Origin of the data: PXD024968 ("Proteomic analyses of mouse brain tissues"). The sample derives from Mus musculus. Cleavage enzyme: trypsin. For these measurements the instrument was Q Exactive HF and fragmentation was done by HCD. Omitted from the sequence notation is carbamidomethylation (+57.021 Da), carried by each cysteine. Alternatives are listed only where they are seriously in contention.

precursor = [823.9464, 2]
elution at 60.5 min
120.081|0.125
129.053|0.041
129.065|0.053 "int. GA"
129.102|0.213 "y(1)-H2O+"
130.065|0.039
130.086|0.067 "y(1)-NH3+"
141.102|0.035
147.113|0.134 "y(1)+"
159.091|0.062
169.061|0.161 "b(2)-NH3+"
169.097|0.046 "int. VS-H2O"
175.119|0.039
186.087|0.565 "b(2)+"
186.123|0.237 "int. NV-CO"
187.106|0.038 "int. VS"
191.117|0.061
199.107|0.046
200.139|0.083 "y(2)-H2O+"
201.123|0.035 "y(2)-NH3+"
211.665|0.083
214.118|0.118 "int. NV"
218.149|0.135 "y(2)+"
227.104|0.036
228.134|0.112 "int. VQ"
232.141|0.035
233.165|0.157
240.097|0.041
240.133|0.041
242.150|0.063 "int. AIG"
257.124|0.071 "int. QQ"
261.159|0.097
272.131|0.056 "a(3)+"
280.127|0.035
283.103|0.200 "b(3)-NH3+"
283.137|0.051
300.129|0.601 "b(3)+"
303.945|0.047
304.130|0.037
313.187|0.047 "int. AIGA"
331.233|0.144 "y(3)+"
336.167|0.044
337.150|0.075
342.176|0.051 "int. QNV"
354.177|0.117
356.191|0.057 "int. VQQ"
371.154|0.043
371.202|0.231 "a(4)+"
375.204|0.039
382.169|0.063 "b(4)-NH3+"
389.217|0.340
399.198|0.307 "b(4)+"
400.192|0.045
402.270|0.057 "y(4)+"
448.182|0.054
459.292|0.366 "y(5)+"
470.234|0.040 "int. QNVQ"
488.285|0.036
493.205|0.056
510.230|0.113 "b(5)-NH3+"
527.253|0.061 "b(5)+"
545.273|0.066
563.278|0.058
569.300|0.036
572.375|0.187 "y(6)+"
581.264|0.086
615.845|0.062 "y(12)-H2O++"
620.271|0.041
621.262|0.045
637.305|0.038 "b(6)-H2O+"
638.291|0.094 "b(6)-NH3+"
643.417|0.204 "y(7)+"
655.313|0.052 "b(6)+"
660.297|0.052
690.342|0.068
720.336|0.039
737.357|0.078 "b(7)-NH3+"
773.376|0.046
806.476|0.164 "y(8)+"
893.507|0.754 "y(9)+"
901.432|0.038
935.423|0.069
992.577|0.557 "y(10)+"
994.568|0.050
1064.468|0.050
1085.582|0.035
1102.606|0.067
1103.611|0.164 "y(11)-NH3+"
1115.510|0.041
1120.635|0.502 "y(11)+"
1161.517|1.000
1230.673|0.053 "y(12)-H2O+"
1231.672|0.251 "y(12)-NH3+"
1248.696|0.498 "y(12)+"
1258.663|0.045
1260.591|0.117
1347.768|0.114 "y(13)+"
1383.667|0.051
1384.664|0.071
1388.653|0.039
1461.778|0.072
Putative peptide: GQNVQQVSYAIGALAK
Estimated confidence: 0.99
Elemental formula: C72H119N21O23
Theoretical neutral mass: 1645.8788 Da
Error: -0.3 ppm
Protein's organism: Mus musculus
Order not shown by the fragments: G1-Q2
Another precursor seems to contribute: FIQVPENMSIEEGR, 2+, precursor 824.90. Ions: 175.119 y(1)+, 232.141 y(2)+, 261.159 b(2)+, 389.217 b(3)+, 488.285 b(4)+, 690.342 y(6)+, 935.423 y(8)+, 1064.468 y(9)+, 1161.517 y(10)+, 1260.591 y(11)+, 1388.653 y(12)+